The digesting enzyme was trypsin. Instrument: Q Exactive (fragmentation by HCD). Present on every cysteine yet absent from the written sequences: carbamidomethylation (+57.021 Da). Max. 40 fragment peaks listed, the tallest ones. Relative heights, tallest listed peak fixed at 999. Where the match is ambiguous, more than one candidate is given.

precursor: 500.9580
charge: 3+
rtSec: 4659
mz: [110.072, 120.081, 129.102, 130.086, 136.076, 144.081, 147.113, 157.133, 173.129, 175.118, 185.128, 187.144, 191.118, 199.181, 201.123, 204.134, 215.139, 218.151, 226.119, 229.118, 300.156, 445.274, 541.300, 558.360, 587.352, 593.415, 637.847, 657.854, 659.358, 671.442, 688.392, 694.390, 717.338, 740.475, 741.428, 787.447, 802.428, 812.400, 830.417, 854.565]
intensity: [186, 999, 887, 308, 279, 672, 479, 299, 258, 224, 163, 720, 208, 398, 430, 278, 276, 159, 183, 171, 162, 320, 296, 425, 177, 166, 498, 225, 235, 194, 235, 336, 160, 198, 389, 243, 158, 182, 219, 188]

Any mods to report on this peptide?
No reportable modification.

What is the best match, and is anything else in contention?
ILDRCATILLQGK [near certain, 99%]

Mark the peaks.
ion	m/z
y1-H2O	129.102
y1-NH3	130.086
y1	147.113
a2	199.181
y2	204.134
y4	445.274
y5	558.360
y11^2	637.847
y6	671.442
y12^2	694.390
a7	802.428
b7-H2O	812.400
b7	830.417

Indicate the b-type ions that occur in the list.
b7.

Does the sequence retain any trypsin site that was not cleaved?
Number missed: 1, directly after R4.

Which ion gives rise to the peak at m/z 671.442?
It is y6 at m/z 671.442: the last 6 residues (ILLQGK), charge 1+.